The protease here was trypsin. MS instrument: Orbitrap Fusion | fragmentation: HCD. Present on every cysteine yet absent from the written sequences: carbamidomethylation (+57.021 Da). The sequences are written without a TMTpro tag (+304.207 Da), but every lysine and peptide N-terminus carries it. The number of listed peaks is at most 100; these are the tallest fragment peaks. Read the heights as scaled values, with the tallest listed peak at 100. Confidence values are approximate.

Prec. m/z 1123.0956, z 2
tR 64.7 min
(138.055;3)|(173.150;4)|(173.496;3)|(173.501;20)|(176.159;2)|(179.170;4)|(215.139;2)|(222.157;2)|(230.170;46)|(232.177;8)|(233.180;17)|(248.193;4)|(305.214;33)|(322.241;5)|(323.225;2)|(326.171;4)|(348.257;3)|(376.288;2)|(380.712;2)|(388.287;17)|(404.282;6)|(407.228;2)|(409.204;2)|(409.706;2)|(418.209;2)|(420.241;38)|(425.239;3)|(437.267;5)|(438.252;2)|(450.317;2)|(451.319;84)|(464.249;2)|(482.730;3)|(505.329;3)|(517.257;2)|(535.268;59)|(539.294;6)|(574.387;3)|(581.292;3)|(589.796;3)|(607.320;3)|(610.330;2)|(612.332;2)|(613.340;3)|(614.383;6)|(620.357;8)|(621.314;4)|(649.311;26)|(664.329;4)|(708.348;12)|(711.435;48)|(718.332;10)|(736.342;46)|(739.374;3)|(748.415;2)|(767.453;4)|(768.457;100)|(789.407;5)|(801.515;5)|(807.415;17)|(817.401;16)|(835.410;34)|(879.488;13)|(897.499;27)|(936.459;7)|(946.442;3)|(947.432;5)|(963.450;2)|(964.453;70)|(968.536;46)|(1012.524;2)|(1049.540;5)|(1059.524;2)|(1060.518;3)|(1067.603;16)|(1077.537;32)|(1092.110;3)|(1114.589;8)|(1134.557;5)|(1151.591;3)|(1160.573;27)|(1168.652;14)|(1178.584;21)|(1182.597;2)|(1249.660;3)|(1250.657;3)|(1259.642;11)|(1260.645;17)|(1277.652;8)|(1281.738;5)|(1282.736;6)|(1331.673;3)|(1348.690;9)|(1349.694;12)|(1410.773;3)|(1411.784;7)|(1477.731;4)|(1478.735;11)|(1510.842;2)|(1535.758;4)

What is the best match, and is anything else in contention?
DDNSVELTVAEGPYK, probability 0.99

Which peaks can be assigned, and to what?
mz,ion
215.139,int. LT
305.214,whole tag
420.241,b1
451.319,y1
517.257,b2-H2O
535.268,b2
614.383,y2
621.314,a3
649.311,b3
708.348,a4
711.435,y3
718.332,b4-H2O
736.342,b4
768.457,y4
807.415,a5
817.401,b5-H2O
835.410,b5
879.488,y5-H2O
897.499,y5
936.459,a6
946.442,b6-H2O
947.432,b6-NH3
964.453,b6
968.536,y6
1049.540,a7
1059.524,b7-H2O
1060.518,b7-NH3
1067.603,y7
1077.537,b7
1114.589,parent-NH3 2+
1160.573,b8-H2O
1168.652,y8
1178.584,b8
1249.660,a9
1250.657,a9 isotope
1259.642,b9-H2O
1260.645,b9-H2O isotope
1277.652,b9
1281.738,y9
1282.736,y9 isotope
1331.673,b10-NH3
1348.690,b10
1349.694,b10 isotope
1410.773,y10
1477.731,b11